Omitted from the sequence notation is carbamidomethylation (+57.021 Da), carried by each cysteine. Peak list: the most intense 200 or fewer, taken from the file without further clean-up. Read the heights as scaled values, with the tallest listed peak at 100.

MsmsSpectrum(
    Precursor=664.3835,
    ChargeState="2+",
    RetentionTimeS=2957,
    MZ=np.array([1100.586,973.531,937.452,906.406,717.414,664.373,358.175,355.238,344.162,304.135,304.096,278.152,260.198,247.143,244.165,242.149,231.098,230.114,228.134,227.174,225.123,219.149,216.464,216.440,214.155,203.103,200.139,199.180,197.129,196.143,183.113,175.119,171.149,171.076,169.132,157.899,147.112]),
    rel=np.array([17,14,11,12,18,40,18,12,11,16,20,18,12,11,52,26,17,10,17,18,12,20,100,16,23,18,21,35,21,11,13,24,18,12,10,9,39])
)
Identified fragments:
- 147.112: y1 +K
- 260.198: y2 +L
- 717.414: y6
- 973.531: y8 +QQ
- 242.149: b2 +QL
- 355.238: b3 +L
- 225.123: b2-NH3
- 214.155: a2
Best match: QLLQQTNEILK 99%
Chemical formula: C58H102N16O19 | Calculated mass: 1326.7507 Da | Bonds covered: 5 of 10 | Order not shown by the fragments: Q1-L2, T6-I9

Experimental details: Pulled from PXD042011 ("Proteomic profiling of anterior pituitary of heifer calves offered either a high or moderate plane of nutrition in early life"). This one is from Bos taurus. The sample: material: anterior pituitary; time: 21 weeks of age. The peptides come from proteins digested with trypsin. Spectra were recorded on Q Exactive HF using HCD fragmentation.